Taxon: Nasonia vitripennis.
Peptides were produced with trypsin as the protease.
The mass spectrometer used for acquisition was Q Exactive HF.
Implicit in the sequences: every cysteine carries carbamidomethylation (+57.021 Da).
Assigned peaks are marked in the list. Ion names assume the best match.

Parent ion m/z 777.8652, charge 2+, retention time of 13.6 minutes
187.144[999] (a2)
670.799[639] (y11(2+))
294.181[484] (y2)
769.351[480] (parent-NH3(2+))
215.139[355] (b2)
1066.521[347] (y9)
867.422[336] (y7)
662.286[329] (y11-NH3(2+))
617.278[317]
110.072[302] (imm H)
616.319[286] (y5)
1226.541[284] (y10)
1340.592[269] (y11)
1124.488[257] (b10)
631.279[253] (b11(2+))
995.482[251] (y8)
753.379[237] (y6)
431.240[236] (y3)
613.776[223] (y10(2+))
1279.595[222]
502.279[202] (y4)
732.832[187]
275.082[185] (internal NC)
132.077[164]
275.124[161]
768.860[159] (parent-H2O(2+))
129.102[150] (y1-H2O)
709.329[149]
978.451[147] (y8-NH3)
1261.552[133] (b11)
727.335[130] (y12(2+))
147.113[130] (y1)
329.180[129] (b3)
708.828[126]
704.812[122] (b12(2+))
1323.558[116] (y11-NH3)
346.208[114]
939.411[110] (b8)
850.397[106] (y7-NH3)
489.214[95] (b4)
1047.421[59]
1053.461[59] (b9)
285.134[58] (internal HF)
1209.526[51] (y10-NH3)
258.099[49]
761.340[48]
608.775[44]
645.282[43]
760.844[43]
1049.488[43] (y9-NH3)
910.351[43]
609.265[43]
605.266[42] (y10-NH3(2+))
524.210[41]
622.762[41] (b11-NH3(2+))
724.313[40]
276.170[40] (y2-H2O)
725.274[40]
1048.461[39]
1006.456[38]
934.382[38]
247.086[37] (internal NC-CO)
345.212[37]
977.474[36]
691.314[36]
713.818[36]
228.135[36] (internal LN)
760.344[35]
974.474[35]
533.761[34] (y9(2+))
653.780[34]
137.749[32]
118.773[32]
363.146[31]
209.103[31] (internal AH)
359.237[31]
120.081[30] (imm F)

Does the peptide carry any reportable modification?
None.

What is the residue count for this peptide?
Residues: 13.

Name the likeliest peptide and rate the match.
TLNCAQNHNAHFK (99%)

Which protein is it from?
non-specific serine/threonine protein kinase (A0A7M7T6N7), residues 8118 to 8130; the same sequence is also encoded elsewhere (other genes: 9).